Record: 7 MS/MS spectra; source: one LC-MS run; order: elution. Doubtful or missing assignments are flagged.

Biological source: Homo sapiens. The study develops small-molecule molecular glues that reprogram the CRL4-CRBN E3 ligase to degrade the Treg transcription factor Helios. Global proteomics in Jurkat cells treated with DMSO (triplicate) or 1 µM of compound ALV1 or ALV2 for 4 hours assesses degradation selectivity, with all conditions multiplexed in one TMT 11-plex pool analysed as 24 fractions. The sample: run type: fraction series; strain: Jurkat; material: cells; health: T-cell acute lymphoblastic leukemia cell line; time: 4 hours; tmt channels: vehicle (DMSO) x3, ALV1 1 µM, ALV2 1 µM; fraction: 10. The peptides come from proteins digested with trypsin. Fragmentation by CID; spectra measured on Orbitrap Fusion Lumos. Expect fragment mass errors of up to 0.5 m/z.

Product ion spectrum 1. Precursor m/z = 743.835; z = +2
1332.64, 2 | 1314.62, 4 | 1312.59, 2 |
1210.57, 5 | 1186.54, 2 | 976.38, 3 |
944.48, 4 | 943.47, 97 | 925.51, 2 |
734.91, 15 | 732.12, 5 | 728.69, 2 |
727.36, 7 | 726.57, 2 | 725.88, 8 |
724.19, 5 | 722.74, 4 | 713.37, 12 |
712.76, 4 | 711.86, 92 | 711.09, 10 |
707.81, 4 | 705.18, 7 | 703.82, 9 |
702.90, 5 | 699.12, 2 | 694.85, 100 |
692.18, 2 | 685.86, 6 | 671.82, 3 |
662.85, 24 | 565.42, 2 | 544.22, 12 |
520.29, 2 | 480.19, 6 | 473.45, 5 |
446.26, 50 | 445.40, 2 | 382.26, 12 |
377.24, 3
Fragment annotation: no assignments
Candidate peptides: unidentified

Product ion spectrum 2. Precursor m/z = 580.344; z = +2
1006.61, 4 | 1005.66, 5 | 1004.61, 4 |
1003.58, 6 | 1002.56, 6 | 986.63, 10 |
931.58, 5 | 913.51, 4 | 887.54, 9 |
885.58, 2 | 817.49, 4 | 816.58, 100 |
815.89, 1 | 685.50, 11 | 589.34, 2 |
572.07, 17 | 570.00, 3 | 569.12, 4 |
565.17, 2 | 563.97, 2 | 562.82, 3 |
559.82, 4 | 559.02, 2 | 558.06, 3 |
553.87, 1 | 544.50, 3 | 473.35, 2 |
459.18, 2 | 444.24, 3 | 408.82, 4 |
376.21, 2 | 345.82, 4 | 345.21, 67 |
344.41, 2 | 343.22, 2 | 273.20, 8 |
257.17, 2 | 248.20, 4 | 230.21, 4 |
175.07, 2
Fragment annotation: no assignments
Candidate peptides: none found

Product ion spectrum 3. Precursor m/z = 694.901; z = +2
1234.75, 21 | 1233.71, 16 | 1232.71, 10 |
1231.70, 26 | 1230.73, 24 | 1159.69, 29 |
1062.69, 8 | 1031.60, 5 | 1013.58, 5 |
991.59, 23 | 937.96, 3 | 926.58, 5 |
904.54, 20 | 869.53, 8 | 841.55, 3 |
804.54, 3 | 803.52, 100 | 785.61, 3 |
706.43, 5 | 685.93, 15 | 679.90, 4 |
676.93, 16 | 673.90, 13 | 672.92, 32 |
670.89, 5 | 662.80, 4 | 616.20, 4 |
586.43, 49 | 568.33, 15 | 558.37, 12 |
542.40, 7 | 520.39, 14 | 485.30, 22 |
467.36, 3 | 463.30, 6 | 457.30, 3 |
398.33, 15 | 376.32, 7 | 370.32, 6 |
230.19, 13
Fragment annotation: no assignments
Candidate peptides: unidentified

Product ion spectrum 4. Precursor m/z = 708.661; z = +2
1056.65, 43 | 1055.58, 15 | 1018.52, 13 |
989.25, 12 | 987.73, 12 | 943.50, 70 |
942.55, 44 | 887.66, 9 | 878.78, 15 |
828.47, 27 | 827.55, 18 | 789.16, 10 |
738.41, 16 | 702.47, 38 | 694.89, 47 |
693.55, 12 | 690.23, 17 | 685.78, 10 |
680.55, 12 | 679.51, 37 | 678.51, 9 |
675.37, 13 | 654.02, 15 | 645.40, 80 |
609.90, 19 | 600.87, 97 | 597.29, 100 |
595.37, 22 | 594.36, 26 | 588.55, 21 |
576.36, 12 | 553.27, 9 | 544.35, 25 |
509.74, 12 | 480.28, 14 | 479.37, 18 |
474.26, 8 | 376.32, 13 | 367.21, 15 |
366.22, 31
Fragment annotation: no assignments
Candidate peptides: not identified

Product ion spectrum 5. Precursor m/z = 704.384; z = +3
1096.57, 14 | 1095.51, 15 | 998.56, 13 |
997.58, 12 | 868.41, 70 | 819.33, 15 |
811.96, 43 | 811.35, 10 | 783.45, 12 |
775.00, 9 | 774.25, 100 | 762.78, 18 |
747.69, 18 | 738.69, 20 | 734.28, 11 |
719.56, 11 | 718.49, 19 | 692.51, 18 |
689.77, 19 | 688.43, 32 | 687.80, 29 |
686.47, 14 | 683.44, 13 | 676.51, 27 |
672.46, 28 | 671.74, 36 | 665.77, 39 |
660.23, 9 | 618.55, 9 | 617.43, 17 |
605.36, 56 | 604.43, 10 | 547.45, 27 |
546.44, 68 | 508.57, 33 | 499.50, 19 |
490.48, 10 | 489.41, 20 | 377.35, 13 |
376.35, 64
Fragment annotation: no assignments
Candidate peptides: no confident match

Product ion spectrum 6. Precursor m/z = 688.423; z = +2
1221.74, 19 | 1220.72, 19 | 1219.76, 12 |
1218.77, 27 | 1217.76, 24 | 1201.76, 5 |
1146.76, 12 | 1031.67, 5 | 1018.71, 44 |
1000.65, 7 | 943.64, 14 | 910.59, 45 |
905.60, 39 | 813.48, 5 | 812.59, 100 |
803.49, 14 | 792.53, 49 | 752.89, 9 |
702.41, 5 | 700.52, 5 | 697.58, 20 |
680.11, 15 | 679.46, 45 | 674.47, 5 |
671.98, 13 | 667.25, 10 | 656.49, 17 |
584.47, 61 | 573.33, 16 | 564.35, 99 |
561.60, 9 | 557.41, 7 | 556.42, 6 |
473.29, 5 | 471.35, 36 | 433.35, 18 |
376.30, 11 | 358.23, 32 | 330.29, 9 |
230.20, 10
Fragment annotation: y1 +K[TMT6plex] at 376.30; y2 +G at 433.35; y3 +M at 564.35; y5 +ID at 792.53; y6 +L at 905.60; y7 +L at 1018.71; b1 +[TMT6plex]-Q at 358.23; b2 +L at 471.35; b3 +L at 584.47; b4 +I at 697.58; b5 +D at 812.59; b6 +M at 943.64; a1 at 330.29; a3 at 556.42; b5 isotope at 813.48
Candidate peptides: {"[TMT6plex]-QLLIDMGK[TMT6plex]": 0.99}
Formula: C56[13C]8H112N12[15N]2O16S
From protein: PHD finger protein 20-like protein 1 (PHF20L1, A8MW92)
Residues: 1000-1007
Order not shown by the fragments: none

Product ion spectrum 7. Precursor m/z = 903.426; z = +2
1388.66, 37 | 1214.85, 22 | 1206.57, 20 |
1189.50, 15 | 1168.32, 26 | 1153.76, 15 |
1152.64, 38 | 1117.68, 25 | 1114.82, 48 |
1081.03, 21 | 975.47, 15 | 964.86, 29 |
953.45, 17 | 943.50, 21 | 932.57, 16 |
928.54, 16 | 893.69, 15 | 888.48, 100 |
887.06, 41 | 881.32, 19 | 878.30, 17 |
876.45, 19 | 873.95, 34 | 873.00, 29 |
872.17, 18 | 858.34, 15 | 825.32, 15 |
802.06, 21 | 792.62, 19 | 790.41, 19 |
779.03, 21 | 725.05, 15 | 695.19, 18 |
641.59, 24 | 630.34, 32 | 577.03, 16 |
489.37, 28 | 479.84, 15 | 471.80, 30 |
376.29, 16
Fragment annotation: no assignments
Candidate peptides: no reliable match